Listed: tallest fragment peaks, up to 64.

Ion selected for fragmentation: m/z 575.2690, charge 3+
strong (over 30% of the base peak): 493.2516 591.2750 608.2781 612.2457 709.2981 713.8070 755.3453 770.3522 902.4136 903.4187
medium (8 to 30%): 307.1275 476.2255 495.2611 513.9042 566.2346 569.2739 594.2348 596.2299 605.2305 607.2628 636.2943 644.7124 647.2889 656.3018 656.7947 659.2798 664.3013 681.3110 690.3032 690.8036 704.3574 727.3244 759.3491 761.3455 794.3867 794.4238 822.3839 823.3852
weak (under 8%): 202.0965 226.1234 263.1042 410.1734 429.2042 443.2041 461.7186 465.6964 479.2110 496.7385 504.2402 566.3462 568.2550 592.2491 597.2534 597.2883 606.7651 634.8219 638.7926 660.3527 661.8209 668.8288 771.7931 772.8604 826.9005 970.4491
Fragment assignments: 493.2516 [y4+], 608.2781 [y5+ +D], 755.3453 [y6+ +F], 902.4136 [y7+ +F], 612.2457 [b5+], 709.2981 [b6+ +P], 822.3839 [b7+ +I], 476.2255 [y4-NH3+], 443.2041 [y7-NH3++], 479.2110 [b4-H2O+], 594.2348 [b5-H2O+], 607.2628 [b10-H2O++], 794.3867 [a7+], 263.1042 [internal-FD], 410.1734 [internal-FFD], 903.4187 [y7+ M+1]
Peptide call: MHDLDPIFFDNGFR (highly likely)
Calculated mass: 1722.7824 Da; Matched intensity: 53%; Cleavages seen: 6 of 13; Order not fixed by the main ion series: M1-D5, N11-R14

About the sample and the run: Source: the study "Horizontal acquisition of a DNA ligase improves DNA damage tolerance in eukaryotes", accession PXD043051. The origin of the sample is Adineta vaga. Peptides were produced with trypsin as the protease. Measured on timsTOF Pro.